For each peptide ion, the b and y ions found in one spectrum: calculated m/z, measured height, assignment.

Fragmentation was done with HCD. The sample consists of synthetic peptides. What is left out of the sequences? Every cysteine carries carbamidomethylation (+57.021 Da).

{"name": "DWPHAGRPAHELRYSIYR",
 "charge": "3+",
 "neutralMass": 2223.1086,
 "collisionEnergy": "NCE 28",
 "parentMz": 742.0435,
 "peak_mz": [485.777, 175.119, 1025.506, 702.873, 302.114, 913.482, 1254.576, 962.008, 701.362, 844.953, 809.434, 536.225, 762.384, 550.298, 820.385],
 "abundance": [100, 36, 29, 17, 12, 11, 10, 9, 8, 5, 5, 4, 4, 3, 2],
 "label": ["y_7^2", "y_1", "b_17^2", "y_11^2", "b_2", "y_15^2", "b_11", "y_16^2", "y_5", "y_14^2", "y_13^2", "b_4", "b_13^2", "y_8^2", "b_7"]}

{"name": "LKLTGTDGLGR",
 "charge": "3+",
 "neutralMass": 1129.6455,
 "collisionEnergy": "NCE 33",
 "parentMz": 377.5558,
 "peak_mz": [232.140, 402.246, 517.273, 345.224, 175.119, 242.186, 776.390, 675.342, 513.340, 355.270, 173.116, 618.321, 889.474, 456.318, 614.387, 259.140, 365.211, 201.627, 786.436, 309.664, 478.774],
 "abundance": [100, 97, 41, 26, 26, 12, 7, 5, 5, 4, 3, 3, 2, 2, 2, 1, 1, 1, 1, 1, 1],
 "label": ["y_2", "y_4", "y_5", "y_3", "y_1", "b_2", "y_8", "y_7", "b_5", "b_3", "y_3^2", "y_6", "y_9", "b_4", "b_6", "y_5^2", "b_7^2", "y_4^2", "b_8", "y_6^2", "b_10^2"]}

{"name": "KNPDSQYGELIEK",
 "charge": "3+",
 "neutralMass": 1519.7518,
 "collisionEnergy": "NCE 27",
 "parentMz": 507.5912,
 "peak_mz": [688.388, 851.451, 670.315, 455.225, 502.324, 389.239, 542.257, 426.229, 276.155, 631.366, 147.113, 335.661, 639.814, 271.632, 1019.443, 344.697, 417.193, 890.400],
 "abundance": [100, 56, 52, 19, 18, 14, 14, 13, 12, 11, 10, 4, 3, 3, 2, 2, 2, 1],
 "label": ["y_6", "y_7", "b_6", "b_4", "y_4", "y_3", "b_5", "y_7^2", "y_2", "y_5", "y_1", "b_6^2", "y_11^2", "b_5^2", "b_9", "y_6^2", "b_7^2", "b_8"]}

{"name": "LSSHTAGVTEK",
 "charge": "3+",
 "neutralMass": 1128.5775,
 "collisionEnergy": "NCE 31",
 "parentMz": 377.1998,
 "peak_mz": [377.198, 377.203, 147.113, 705.378, 508.754, 604.330, 421.722, 533.293, 465.238, 201.123],
 "abundance": [100, 100, 85, 75, 55, 49, 49, 34, 32, 22],
 "label": ["b_8^2", "y_3", "y_1", "y_7", "y_10^2", "y_6", "y_8^2", "y_5", "y_9^2", "b_2"]}

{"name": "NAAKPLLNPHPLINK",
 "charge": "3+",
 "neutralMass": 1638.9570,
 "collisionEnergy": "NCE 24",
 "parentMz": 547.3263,
 "peak_mz": [628.380, 584.377, 186.087, 528.801, 727.946, 409.748, 692.427, 690.411, 747.433, 147.113, 257.124, 822.483, 818.488, 261.156, 244.166, 708.440, 721.436, 932.531, 411.745, 633.870, 919.536, 361.221, 466.769, 460.272, 131.081],
 "abundance": [100, 64, 55, 44, 33, 32, 24, 20, 19, 19, 18, 17, 17, 10, 9, 7, 5, 5, 4, 4, 4, 3, 3, 3, 1],
 "label": ["y_11^2", "y_5", "b_2", "b_10^2", "y_13^2", "y_7^2", "y_12^2", "b_13^2", "b_14^2", "y_1", "b_3", "b_8", "y_7", "y_2", "y_4^2", "b_7", "y_6", "y_8", "b_8^2", "b_12^2", "b_9", "y_6^2", "y_8^2", "b_9^2", "y_2^2"]}

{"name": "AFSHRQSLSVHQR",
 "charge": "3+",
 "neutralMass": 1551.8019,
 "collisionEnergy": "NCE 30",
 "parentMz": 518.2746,
 "peak_mz": [667.855, 626.337, 624.339, 440.236, 741.390, 555.810, 219.113, 175.119, 539.305, 220.622, 407.701, 507.759, 464.243, 303.178, 313.672, 826.453, 625.823],
 "abundance": [100, 26, 22, 18, 16, 14, 11, 11, 10, 8, 8, 7, 6, 6, 4, 4, 3],
 "label": ["y_11^2", "y_5", "y_10^2", "y_3", "y_12^2", "y_9^2", "b_2", "y_1", "y_4", "y_3^2", "b_7^2", "b_9^2", "b_8^2", "y_2", "y_5^2", "y_7", "b_11^2"]}

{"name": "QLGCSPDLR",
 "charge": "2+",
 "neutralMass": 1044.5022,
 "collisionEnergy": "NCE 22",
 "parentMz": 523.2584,
 "peak_mz": [804.367, 587.315, 500.283, 288.203, 242.150, 299.171, 402.687, 758.314, 374.176, 747.345, 175.119, 459.229, 917.451, 546.234, 403.230],
 "abundance": [100, 91, 85, 65, 33, 27, 22, 15, 15, 11, 9, 7, 6, 2, 2],
 "label": ["y_7", "y_5", "y_4", "y_2", "b_2", "b_3", "y_7^2", "b_7", "y_6^2", "y_6", "y_1", "y_8^2", "y_8", "b_5", "y_3"]}

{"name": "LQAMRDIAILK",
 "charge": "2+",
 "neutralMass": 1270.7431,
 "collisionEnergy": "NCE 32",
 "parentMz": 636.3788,
 "peak_mz": [1012.561, 899.477, 260.197, 147.113, 1125.645, 715.356, 450.242, 1030.608, 242.150, 828.440, 373.281, 414.723, 557.402, 579.837, 444.318, 313.187, 506.784, 600.329, 358.181, 515.807, 959.571, 1158.666],
 "abundance": [100, 81, 53, 52, 39, 15, 13, 13, 11, 8, 7, 7, 6, 5, 4, 3, 3, 2, 2, 1, 1, 1],
 "label": ["b_9", "b_8", "y_2", "y_1", "b_10", "b_6", "b_8^2", "y_9", "b_2", "b_7", "y_3", "b_7^2", "y_5", "y_10^2", "y_4", "b_3", "b_9^2", "b_5", "b_6^2", "y_9^2", "y_8", "y_10"]}